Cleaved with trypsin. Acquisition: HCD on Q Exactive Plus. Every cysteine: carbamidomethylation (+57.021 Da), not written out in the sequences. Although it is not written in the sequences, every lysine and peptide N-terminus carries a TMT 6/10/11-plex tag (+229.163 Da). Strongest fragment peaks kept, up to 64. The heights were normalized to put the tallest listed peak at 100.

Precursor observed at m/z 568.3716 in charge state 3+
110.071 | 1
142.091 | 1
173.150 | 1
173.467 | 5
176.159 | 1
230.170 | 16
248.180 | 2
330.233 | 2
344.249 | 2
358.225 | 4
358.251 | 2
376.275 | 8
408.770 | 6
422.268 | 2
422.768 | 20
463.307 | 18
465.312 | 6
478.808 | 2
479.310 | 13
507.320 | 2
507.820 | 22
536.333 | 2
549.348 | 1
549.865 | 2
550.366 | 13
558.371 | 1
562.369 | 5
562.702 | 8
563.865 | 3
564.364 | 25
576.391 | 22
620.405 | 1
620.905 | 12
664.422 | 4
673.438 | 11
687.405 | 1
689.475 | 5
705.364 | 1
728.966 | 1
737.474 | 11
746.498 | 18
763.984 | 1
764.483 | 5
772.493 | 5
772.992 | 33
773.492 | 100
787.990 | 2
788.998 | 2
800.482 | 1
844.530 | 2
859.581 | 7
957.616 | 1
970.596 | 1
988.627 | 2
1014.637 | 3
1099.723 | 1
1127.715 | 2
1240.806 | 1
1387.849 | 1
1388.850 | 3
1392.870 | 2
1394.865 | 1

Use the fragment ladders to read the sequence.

With m/z 568.3716 and charge 3+, the precursor has a neutral mass of 1702.093 Da.

y series from the C-terminal end, starting value H2O + H+ (19.018):
y1 376.275: +357.257 = K(+229.16)
y2 463.307: +87.032 = S
y3 576.391: +113.084 = L/I
y4 689.475: +113.084 = L/I
y5 746.498: +57.023 = G
y6 859.581: +113.083 = L/I
y7 988.627: +129.046 = E
Gap between the last y ion and the whole peptide (MH+): 714.47 = maybe K(+229.16) + Q, after taking off the terminal +229.16; order not shown

b ladder from the N-terminus, baseline proton = 1.007:
b1 358.225: +357.218 = Q with the terminal +229.16
b3 844.530: +486.305 = maybe E + K(+229.16); order not shown
b4 957.616: +113.086 = L/I
b5 1014.637: +57.021 = G
b6 1127.715: +113.078 = L/I
b7 1240.806: +113.091 = L/I
From the final b ion to the full peptide (MH+, water subtracted): 444.28 = maybe K(+229.16) + S; order not shown

Across the two ladders, b 358.225 to the complement of y 988.627: 357.26 = K(+229.16)

QKELGILSK matches; calculated mass 1702.096 Da. The mass differences alone cannot distinguish L from I.

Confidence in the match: almost certain, 99%
Peaks accounted for: 230.170 = intact tag, 330.233 = a1, 358.225 = b1, 358.251 = b2^2, 376.275 = y1, 422.768 = b3^2, 463.307 = y2, 479.310 = b4^2, 507.820 = b5^2, 562.369 = precursor-H2O^3, 562.702 = precursor-NH3^3, 564.364 = b6^2, 576.391 = y3, 620.905 = b7^2, 664.422 = b8^2, 673.438 = y8^2, 689.475 = y4, 746.498 = y5, 844.530 = b3, 859.581 = y6, 957.616 = b4, 988.627 = y7, 1014.637 = b5, 1099.723 = a6, 1127.715 = b6, 1240.806 = b7